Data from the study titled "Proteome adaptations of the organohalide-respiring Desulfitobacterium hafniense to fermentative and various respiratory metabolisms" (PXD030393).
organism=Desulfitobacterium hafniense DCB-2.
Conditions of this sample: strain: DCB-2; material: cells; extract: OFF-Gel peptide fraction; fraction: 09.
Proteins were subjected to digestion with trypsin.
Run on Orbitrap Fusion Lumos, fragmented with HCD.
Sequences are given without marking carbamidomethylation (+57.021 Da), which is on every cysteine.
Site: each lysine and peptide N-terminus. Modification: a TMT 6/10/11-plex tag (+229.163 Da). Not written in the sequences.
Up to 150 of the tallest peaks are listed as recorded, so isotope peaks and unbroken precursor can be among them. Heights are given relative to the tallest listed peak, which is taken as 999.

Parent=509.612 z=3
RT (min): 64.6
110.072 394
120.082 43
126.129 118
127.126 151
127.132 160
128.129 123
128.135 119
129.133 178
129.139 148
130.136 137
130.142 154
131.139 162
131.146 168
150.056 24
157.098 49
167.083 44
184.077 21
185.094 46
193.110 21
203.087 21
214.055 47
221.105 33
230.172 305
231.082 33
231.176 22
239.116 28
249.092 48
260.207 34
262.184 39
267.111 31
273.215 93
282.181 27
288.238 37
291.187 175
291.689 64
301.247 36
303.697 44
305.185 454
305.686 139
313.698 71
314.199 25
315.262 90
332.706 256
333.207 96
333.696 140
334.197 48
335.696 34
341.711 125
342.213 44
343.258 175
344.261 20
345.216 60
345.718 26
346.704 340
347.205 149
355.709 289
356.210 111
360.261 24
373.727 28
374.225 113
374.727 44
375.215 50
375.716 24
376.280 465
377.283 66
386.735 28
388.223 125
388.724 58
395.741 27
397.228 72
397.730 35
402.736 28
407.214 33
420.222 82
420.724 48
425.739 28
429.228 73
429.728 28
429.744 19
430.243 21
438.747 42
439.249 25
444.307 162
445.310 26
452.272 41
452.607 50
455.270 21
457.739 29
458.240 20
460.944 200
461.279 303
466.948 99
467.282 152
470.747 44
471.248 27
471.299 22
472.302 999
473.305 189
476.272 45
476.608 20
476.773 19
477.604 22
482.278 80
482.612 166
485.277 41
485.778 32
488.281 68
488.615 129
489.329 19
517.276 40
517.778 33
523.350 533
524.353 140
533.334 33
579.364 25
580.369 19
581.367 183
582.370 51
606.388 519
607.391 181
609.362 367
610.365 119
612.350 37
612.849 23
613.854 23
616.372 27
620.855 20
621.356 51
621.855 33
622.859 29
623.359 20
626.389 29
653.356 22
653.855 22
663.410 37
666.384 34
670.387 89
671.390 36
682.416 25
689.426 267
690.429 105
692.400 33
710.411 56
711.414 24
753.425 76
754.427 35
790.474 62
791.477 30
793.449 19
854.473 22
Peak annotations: [(376.280, "y1 +K"), (523.350, "y2 +F"), (670.387, "y3 +M(ox)"), (335.696, "y3++"), (343.258, "b1 +L"), (472.302, "b2 +E"), (609.362, "b3 +H"), (305.185, "b3++"), (710.411, "b4 +T"), (355.709, "b4++"), (429.228, "b5++ +M(ox)"), (606.388, "y3-CH4SO"), (653.356, "y3-NH3"), (303.697, "y3-CH4SO++"), (753.425, "y4-CH4SO"), (854.473, "y5-CH4SO"), (692.400, "b4-H2O"), (346.704, "b4-H2O++"), (793.449, "b5-CH4SO"), (420.222, "b5-H2O++"), (315.262, "a1"), (444.307, "a2"), (581.367, "a3"), (682.416, "a4"), (488.281, "precursor-CH4SO+++"), (221.105, "HT-H2O internal"), (231.082, "TM(ox)-H2O internal"), (239.116, "HT internal"), (249.092, "TM(ox) internal"), (267.111, "EH internal"), (110.072, "imm H"), (120.082, "imm F"), (230.172, "tag ion"), (126.129, "reporter ion"), (127.126, "reporter ion"), (127.132, "reporter ion"), (128.129, "reporter ion"), (128.135, "reporter ion"), (129.133, "reporter ion"), (129.139, "reporter ion"), (130.136, "reporter ion"), (130.142, "reporter ion"), (131.139, "reporter ion"), (131.146, "reporter ion"), (231.176, "tag ion iso1"), (305.686, "b3++ iso1"), (344.261, "b1 iso1"), (347.205, "b4-H2O++ iso1"), (356.210, "b4++ iso1"), (377.283, "y1 iso1"), (420.724, "b5-H2O++ iso1"), (429.728, "b5++ iso1"), (445.310, "a2 iso1"), (473.305, "b2 iso1"), (524.353, "y2 iso1"), (582.370, "a3 iso1"), (607.391, "y3-CH4SO iso1"), (610.365, "b3 iso1"), (671.390, "y3 iso1"), (711.414, "b4 iso1"), (754.427, "y4-CH4SO iso1")]
Plausible peptides:
#1 LEHTM(ox)M(ox)FK: confident
Chemical formula: C62[13C]8H113N13[15N]2O18S2 | Share of listed intensity explained: 64% | Bonds covered: 7 of 7 | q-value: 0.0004 | Source protein: UPF0297 protein Dhaf_3564 (Dhaf_3564, B8FQC1) | Location: 4-11 | Neutral mass: 1525.814 Da